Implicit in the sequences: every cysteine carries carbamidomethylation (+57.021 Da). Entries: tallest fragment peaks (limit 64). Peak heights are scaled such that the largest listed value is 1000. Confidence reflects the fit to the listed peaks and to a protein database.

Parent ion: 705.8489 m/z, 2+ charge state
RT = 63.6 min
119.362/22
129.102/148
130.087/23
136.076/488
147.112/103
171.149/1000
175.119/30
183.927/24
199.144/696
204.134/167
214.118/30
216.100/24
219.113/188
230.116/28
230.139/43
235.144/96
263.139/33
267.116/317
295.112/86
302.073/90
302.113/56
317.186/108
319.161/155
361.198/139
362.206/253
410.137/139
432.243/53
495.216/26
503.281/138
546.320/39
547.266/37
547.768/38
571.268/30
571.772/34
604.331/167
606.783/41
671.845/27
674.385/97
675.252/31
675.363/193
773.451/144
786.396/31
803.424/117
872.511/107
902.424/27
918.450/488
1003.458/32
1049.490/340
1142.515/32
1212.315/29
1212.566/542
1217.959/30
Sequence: VVYMDQATALN[+0.9840]GK, high, 99%
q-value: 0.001; Protein's organism: Liquorilactobacillus hordei; Neutral mass: 1409.683 Da; Order taken from the database: none
Interpreted peaks: a2 (171.149); b2 (199.144); y11 (1212.566); Y immonium (136.076); y9 (918.450); y10 (1049.490); internal YM-CO (267.116); b3 (362.206); y7 (675.363); y6 (604.331); y2 (204.134); y3 (319.161); y1-H2O (129.102); internal YMD (410.137); y5 (503.281); y8 (803.424); y1 (147.112); internal VY-CO (235.144); internal YM (295.112); y4 (432.243); y11^2 (606.783); internal VY (263.139); y8-NH3 (786.396); y1-NH3 (130.087)

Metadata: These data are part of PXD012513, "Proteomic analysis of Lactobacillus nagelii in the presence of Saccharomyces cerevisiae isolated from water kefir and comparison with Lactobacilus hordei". Protease for the digest: trypsin. Setup: Q Exactive HF, HCD.